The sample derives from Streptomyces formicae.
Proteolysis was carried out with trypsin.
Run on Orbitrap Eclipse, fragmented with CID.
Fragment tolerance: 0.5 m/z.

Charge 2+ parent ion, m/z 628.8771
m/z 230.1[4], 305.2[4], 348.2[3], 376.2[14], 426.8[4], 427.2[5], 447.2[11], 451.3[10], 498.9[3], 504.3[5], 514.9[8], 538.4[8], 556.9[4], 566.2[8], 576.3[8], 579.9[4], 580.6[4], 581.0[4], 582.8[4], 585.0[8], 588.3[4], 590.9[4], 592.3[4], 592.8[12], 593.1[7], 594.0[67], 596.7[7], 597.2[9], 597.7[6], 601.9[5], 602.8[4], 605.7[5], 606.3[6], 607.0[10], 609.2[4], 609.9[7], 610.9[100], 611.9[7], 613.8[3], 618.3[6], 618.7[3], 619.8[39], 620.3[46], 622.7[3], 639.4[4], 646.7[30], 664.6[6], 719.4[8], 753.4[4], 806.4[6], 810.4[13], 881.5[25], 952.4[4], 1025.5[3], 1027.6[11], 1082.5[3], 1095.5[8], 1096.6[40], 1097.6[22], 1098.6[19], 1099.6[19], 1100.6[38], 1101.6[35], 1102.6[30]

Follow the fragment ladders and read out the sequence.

The precursor sits at m/z 628.8771 with charge 2+, so the neutral mass is 1255.740 Da.

y series, read from the C-terminus, beginning at water plus a proton (19.018):
y1 451.3: +432.3 = K(+304.21)
y2 538.4: +87.1 = S
y3 639.4: +101.0 = T
y4 753.4: +114.0 = N
y5 810.4: +57.0 = G
y6 881.5: +71.1 = A
Last y -> MH+ (whole peptide): 375.2 = A with the terminal +304.21

b series from the N-terminal end, starting value H+ (1.007):
b1 376.2: +375.2 = A with the terminal +304.21
b2 447.2: +71.0 = A
b3 504.3: +57.1 = G
b4 618.3: +114.0 = N
b5 719.4: +101.1 = T
b6 806.4: +87.0 = S
Whole peptide (MH+, less water) minus the last b ion: 432.3 = K(+304.21)

Spectrum assigned to [TMTpro]-AAGNTSK[TMTpro] (calc. 1255.738 Da).

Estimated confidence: 0.99
Peak labels:
- p-H2O 2+, 620.3
- y6, 881.5
- b1, 376.2
- y5, 810.4
- b2, 447.2
- y1, 451.3
- y2, 538.4
- b5, 719.4
- b6, 806.4
- b4, 618.3
- b3, 504.3
- y4, 753.4
- y3, 639.4
- a1, 348.2